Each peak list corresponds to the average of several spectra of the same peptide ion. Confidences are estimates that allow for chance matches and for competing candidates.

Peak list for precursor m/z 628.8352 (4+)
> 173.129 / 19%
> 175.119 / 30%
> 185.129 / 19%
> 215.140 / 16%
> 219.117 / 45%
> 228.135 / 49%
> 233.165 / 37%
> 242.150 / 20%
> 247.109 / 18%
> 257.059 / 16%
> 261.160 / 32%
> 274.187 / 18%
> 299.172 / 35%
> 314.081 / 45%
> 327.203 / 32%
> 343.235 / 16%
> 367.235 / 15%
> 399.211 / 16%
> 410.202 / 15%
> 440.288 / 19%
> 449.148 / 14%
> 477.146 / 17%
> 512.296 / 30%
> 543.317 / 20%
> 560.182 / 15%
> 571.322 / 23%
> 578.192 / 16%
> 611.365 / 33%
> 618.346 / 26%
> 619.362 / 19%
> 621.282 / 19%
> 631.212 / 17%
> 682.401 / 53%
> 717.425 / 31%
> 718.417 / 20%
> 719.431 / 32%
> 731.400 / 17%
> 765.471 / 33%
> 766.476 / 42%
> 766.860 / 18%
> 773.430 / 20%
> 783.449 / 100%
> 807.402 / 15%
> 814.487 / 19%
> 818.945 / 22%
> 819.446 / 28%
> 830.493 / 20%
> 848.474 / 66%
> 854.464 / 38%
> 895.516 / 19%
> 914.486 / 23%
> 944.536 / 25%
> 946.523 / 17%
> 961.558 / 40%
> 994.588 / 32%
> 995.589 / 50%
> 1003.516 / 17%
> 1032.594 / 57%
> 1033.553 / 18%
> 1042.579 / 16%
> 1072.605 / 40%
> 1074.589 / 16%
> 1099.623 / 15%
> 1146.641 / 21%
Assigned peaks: y1 = 175.119, a2 = 219.117, b2 = 247.109, y13-NH3²⁺ = 731.400, b16²⁺ = 807.402, y15²⁺ = 818.945, y15²⁺+i = 819.446, y16²⁺ = 854.464, y20²⁺ = 1033.553, y10 = 1099.623
What it could be:
1. M[Oxidation]VSLTGSIATGEHIISHTASSIKR | 90%
Modifications: oxidation on M1; Molecular formula: C106H182N32O36S; Calculated mass: 2511.3115 Da; Explained intensity: 14%; Protein: Gamma-aminobutyraldehyde dehydrogenase (patD, P77674); Position in protein: 219-242; Species: Escherichia coli; Residues whose order the peaks leave open: M1-V2, S3-L4, T5-I8, T10-I14, I15-S16, H17-K23

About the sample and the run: Source organism: Escherichia coli. Fragment ions were generated by HCD.